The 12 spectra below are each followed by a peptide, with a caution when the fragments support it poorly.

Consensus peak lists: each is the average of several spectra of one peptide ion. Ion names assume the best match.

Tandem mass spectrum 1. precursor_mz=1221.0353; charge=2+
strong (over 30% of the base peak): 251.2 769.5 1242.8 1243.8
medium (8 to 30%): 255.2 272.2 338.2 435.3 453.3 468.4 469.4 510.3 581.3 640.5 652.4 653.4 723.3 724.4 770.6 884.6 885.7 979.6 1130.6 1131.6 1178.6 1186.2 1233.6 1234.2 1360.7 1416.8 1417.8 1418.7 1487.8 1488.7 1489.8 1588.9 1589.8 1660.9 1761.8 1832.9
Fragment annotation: 272.2 is y2 +PR, 640.5 is y6, 769.5 is y7 +E, 884.6 is y8 +D, 1130.6 is y10 +MD, 1416.8 is y14, 1487.8 is y15 +A, 1588.9 is y16 +T, 255.2 is y2-NH3, 1178.6 is b15-H2O, 468.4 is y4 or b5, 770.6 is y7 isotope, 1488.7 is y15 isotope
Possible identities:
- AHSN[Deamidated]GAAATATAGGGDMDDETAPVPR - fairly confident, 90%
Modified residues: deamidation on N4; Backbone bonds with an ion: 8 of 25

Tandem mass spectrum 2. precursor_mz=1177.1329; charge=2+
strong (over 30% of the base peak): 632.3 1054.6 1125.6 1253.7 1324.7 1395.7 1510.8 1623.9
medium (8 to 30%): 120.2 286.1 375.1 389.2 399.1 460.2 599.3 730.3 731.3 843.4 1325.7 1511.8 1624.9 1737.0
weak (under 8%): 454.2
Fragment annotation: 375.1 is y3 +AER, 632.3 is y5 +AW, 731.3 is y6 +V, 1054.6 is y9 +PLL, 1125.6 is y10 +A, 1253.7 is y11 +Q, 1324.7 is y12 +A, 1395.7 is y13 +A, 1510.8 is y14 +D, 1623.9 is y15 +I, 1737.0 is y16 +I, 389.2 is b4, 730.3 is b7 +VEI, 843.4 is b8 +I, 286.1 is y2-H2O, 599.3 is b6-H2O, 460.2 is a5, 1325.7 is y12 isotope, 1511.8 is y14 isotope, 1624.9 is y15 isotope
Possible identities:
- AM[Oxidation]LGVEIIDAAQAPLLVAWAER - confident, 99%
Modified residues: oxidation on M2; Backbone bonds with an ion: 12 of 21

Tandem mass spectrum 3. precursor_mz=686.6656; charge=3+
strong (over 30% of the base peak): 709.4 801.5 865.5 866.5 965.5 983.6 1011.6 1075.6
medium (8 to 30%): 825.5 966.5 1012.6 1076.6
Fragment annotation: 709.4 is y6, 865.5 is y8 +GV, 1075.6 is y10 +PI, 825.5 is b8, 983.6 is b10 +GT, 965.5 is b10-H2O, 866.5 is y8 isotope, 966.5 is b10-H2O isotope, 1076.6 is y10 isotope
Possible identities:
- ALHGGNFQGTPIGVSM[Oxidation]DNAR - tentative, 60%
- none of these - tentative, 40%

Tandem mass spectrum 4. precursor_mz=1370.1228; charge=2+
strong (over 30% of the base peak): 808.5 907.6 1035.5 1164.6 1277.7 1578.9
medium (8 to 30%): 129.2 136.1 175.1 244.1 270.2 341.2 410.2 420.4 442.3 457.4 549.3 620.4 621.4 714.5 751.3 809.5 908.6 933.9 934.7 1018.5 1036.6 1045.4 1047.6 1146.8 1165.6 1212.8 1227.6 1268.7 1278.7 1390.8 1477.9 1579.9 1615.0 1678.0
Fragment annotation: 175.1 is y1 +R, 420.4 is y3 +MN, 549.3 is y4 +E, 620.4 is y5 +A, 751.3 is y6 +M, 808.5 is y7 +G, 907.6 is y8 +V, 1035.5 is y9 +Q, 1164.6 is y10 +E, 1277.7 is y11 +L, 1390.8 is y12 +L, 1477.9 is y13 +S, 1578.9 is y14 +T, 1678.0 is y15 +V, 1146.8 is y20-H2O++, 1045.4 is b10-NH3, 621.4 is y5 isotope, 809.5 is y7 isotope, 908.6 is y8 isotope, 1036.6 is y9 isotope, 1165.6 is y10 isotope, 1278.7 is y11 isotope, 1579.9 is y14 isotope
Possible identities:
- ASGVDQM[Oxidation]NNEVTSLLEQVGMAEMNR - confident, 99%
Modified residues: oxidation on M7; Backbone bonds with an ion: 14 of 24

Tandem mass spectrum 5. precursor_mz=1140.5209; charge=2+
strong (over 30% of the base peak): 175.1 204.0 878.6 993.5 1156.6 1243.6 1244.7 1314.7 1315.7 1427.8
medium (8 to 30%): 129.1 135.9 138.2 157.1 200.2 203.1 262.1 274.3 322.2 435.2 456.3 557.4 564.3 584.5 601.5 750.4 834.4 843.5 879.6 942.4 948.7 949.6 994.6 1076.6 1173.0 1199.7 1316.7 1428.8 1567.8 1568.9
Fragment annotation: 322.2 is y2 +FR, 435.2 is y3 +L, 564.3 is y4 +E, 750.4 is y6 +SV, 878.6 is y7 +Q, 993.5 is y8 +D, 1156.6 is y9 +Y, 1243.6 is y10 +S, 1314.7 is y11 +A, 1427.8 is y12 +L, 203.1 is b2 +AM, 157.1 is y1-H2O, 175.1 is y1 or a2, 879.6 is y7 isotope, 994.6 is y8 isotope, 1244.7 is y10 isotope, 1315.7 is y11 isotope, 1428.8 is y12 isotope
Possible identities:
- AMALN[Deamidated]M[Oxidation]GM[Oxidation]LASYDQSVELFR - fairly confident, 95%
Modified residues: deamidation on N5, oxidation on M6 and oxidation on M8; Backbone bonds with an ion: 11 of 19

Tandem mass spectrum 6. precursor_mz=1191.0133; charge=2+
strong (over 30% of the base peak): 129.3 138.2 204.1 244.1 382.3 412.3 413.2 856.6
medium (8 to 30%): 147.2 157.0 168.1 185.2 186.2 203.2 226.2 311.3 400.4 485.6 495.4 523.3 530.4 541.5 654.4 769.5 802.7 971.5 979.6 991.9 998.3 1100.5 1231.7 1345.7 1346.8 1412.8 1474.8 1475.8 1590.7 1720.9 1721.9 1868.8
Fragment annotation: 147.2 is y1 +K, 244.1 is y2 +P, 412.3 is y4 +PA, 541.5 is y5 +E, 654.4 is y6 +I, 769.5 is y7 +D, 856.6 is y8 +S, 971.5 is y9 +D, 1100.5 is y10 +E, 1231.7 is y11 +M, 1475.8 is y13 +EN[Deamidated], 1590.7 is y14 +D, 1868.8 is y16 +M[Oxidation]M, 991.9 is y17++ +I, 185.2 is b2 +AL, 400.4 is b4 +QS, 129.3 is y1-H2O, 226.2 is y2-H2O, 523.3 is y5-H2O, 382.3 is b4-H2O, 495.4 is b5-H2O, 157.0 is a2, 413.2 is y4 isotope
Possible identities:
- ALQSIM[Oxidation]MDEN[Deamidated]MEDSDIEPAPK - tentative, 60%
- ALQSIMM[Oxidation]DEN[Deamidated]MEDSDIEPAPK - doubtful, 35%
The site of the modification is ambiguous.

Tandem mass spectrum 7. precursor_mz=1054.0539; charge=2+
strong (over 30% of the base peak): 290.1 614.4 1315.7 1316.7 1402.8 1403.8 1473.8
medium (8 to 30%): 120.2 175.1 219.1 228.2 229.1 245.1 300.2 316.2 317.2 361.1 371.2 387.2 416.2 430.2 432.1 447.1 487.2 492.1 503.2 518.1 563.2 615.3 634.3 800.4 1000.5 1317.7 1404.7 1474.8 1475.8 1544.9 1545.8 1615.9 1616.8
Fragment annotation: 175.1 is y1 +R, 317.2 is y3 +AA, 430.2 is y4 +L, 614.4 is y6 +AL, 800.4 is y8 +AD, 1000.5 is y10 +SL, 1315.7 is y13 +PFA, 1402.8 is y14 +S, 1473.8 is y15 +A, 1544.9 is y16 +A, 1615.9 is y17 +A, 219.1 is b2 +FA, 290.1 is b3 +A, 361.1 is b4 +A, 492.1 is b5 +M, 563.2 is b6 +A, 634.3 is b7 +A, 228.2 is y2-H2O, 229.1 is y2-NH3, 300.2 is y3-NH3, 615.3 is y6 isotope, 1316.7 is y13 isotope, 1403.8 is y14 isotope, 1474.8 is y15 isotope, 1545.8 is y16 isotope, 1616.8 is y17 isotope
Possible identities:
- FAAAMAAASPFASLADALLAAR - confident, 99%
Modified residues: none; Backbone bonds with an ion: 14 of 21

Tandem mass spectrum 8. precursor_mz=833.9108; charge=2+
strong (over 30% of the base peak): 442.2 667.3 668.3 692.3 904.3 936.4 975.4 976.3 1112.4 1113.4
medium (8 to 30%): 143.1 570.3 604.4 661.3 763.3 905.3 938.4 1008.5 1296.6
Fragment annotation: 661.3 is y7, 904.3 is y10 +GGE, 975.4 is y11 +A, 1112.4 is y12 +H, 1296.6 is y14 +AL, 442.2 is b5, 692.3 is b7 +LH, 763.3 is b8 +A, 143.1 is a2, 604.4 is y6 or y13-H2O++, 905.3 is y10 isotope, 976.3 is y11 isotope, 1113.4 is y12 isotope
Possible identities:
- AVEAALHAGGEGSSSPAR - fairly confident, 90%
Modified residues: none; Backbone bonds with an ion: 6 of 17

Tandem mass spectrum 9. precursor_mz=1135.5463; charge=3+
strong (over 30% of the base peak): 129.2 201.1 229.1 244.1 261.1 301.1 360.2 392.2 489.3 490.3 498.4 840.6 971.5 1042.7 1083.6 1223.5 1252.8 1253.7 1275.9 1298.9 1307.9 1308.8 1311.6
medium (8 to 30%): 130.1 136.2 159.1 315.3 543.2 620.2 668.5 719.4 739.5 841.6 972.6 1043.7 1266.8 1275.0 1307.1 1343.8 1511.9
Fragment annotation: 498.4 is y4, 668.5 is y6 +GI, 739.5 is y7 +A, 840.6 is y8 +T, 971.5 is y9 +M, 1042.7 is y10 +A, 1252.8 is y12 +PL, 1511.9 is y15 +SGN[Deamidated], 1307.9 is y26++, 1343.8 is y27++ +A, 229.1 is b2 +DI, 360.2 is b3 +M, 489.3 is b4 +E, 620.2 is b5 +M, 719.4 is b6 +V, 129.2 is y1-H2O, 201.1 is a2, 136.2 is imm(Y), 490.3 is b4 isotope, 972.6 is y9 isotope
Possible identities:
- DIMEMVAPAGPM[Oxidation]YQ[Deamidated]AGTLSGN[Deamidated]PLAMTAGIHTLK - fairly confident, 90%
Modified residues: oxidation on M12, deamidation on Q14 and deamidation on N21; Backbone bonds with an ion: 14 of 32

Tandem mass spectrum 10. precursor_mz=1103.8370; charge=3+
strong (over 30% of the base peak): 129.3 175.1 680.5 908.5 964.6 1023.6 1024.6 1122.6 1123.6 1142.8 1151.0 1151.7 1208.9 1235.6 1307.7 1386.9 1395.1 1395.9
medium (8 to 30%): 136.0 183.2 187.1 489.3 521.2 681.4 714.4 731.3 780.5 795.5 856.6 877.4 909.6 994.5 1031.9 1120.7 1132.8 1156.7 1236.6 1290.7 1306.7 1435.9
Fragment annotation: 680.5 is y5, 795.5 is y6 +D, 908.5 is y7 +L, 1023.6 is y8 +D, 1122.6 is y9 +V, 1235.6 is y10 +L, 1306.7 is y11 +A, 1151.0 is y20++, 1208.9 is y21++ +D, 1395.1 is y24++ +PLY, 521.2 is b5, 731.3 is b7 +PL, 714.4 is b7-NH3, 877.4 is b8-NH3, 175.1 is y1 or a2, 136.0 is imm(Y), 681.4 is y5 isotope, 909.6 is y7 isotope, 1024.6 is y8 isotope, 1123.6 is y9 isotope, 1236.6 is y10 isotope
Possible identities:
- DSM[Oxidation]GNPLYDPNRN[Deamidated]PSNVDALVDLDYLNDR - doubtful, 35%
- DSM[Oxidation]GNPLYDPN[Deamidated]RNPSNVDALVDLDYLNDR - doubtful, 30%
- DSM[Oxidation]GNPLYDPNRNPSN[Deamidated]VDALVDLDYLNDR - doubtful, 25%
The site of the modification is ambiguous.

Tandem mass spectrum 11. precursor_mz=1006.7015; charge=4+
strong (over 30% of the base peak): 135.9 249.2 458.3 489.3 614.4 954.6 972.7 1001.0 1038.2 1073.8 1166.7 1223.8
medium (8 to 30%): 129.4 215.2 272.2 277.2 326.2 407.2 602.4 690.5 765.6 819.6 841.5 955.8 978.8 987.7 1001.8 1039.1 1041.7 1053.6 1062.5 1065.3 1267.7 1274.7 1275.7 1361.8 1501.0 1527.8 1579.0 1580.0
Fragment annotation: 690.5 is y5, 1062.5 is y8 +AWD, 1274.7 is y10 +PD, 987.7 is y16++, 1038.2 is y17++ +T, 1073.8 is y18++ +A, 1223.8 is y21++ +DNA, 1501.0 is y25++, 1001.0 is y25+++, 1579.0 is b12, 978.8 is y16-H2O++, 326.2 is b3-H2O, 489.3 is b4-H2O, 602.4 is b5-H2O, 765.6 is b6-H2O, 215.2 is a2, 277.2 is y4++ or y2-NH3, 1361.8 is y11 or y23++, 135.9 is imm(Y), 1580.0 is b12 isotope
Possible identities:
- ELTYLYIQYDEFDNAATTIM[Oxidation]NHSPDAWDHMQFK - fairly confident, 90%
Modified residues: oxidation on M20; Backbone bonds with an ion: 8 of 32

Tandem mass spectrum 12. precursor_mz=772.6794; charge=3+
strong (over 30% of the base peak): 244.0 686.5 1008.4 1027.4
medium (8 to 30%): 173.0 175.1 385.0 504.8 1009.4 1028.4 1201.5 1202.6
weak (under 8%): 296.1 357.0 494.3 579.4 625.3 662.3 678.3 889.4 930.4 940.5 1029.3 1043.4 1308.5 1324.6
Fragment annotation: 175.1 is y1 +R, 1008.4 is y9, 504.8 is y9++, 1043.4 is y20++, 1308.5 is b13, 385.0 is b4-H2O, 1009.4 is y9 isotope
Possible identities:
- DDTAPNGNAHTVDPNEVAHADR - tentative, 60%
- none of these - tentative, 40%

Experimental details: Species sampled: Zea mays. Fragmentation was done with HCD. Expect fragment mass errors of up to 0.5 m/z.